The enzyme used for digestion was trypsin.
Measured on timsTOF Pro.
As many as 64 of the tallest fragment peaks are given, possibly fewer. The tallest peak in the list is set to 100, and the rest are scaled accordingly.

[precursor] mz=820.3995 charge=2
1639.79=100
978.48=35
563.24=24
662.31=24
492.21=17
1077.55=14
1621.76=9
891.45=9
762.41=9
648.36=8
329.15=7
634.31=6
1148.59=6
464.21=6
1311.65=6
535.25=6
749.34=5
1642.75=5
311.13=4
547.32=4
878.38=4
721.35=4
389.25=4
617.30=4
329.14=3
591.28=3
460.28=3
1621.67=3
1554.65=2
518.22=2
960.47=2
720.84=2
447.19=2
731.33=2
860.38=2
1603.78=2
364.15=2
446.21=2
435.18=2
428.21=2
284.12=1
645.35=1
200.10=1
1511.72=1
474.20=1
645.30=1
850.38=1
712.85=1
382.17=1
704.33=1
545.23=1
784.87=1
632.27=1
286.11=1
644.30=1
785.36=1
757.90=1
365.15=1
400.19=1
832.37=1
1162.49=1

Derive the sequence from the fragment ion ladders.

Neutral precursor mass: 1638.784 Da, from m/z 820.3995 at charge 2+.

y ladder from the C-terminus, baseline water + proton = 19.018:
y 389.25: +370.23 = residues not identified by this step
y 460.28: +71.03 = A
y 547.32: +87.04 = S
y 648.36: +101.04 = T
y 762.41: +114.05 = N
y 891.45: +129.04 = E
y 978.48: +87.03 = S
y 1077.55: +99.07 = V
y 1148.59: +71.04 = A
y 1311.65: +163.06 = Y
y 1511.72: +200.07 = a gap that could be A + E
Gap from the last y ion to MH+: 128.07 = a gap that could be Q, or A + G

The b series is read from the N-terminus and starts from a proton (1.007):
b 200.10: +199.09 = a gap that could be A + Q
b 329.15: +129.05 = E
b 492.21: +163.06 = Y
b 563.24: +71.03 = A
b 662.31: +99.07 = V
b 749.34: +87.03 = S
b 878.38: +129.04 = E

Joining the ladders at b 200.10 and y 1511.72: 71.02 = A

Partial sequence: <gap 128.07>AEYAVSENTSA<gap 370.23>.

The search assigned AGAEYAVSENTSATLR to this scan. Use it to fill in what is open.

AG accounts for the 128.07 gap (calc. 128.059).
TLR accounts for the 370.23 gap (calc. 370.233).
The whole peptide comes to 1638.785 Da, against 1638.784 measured.

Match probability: 99%
Assignments:
m/z 1639.79: precursor
m/z 978.48: y9
m/z 563.24: b6
m/z 662.31: b7
m/z 492.21: b5
m/z 1077.55: y10
m/z 891.45: y8
m/z 762.41: y7
m/z 648.36: y6
m/z 329.15: b4
m/z 634.31: a7
m/z 1148.59: y11
m/z 464.21: a5
m/z 1311.65: y12
m/z 535.25: a6
m/z 749.34: b8
m/z 311.13: b4-H2O
m/z 547.32: y5
m/z 878.38: b9
m/z 721.35: a8
m/z 389.25: y3
m/z 460.28: y4
m/z 960.47: y9-H2O
m/z 720.84: y13++
m/z 731.33: b8-H2O
m/z 860.38: b9-H2O
m/z 435.18: int AEYA
m/z 200.10: b3
m/z 1511.72: y14
m/z 474.20: b5-H2O
m/z 545.23: b6-H2O
m/z 784.87: y15++
m/z 644.30: b7-H2O
m/z 1162.49: b12-H2O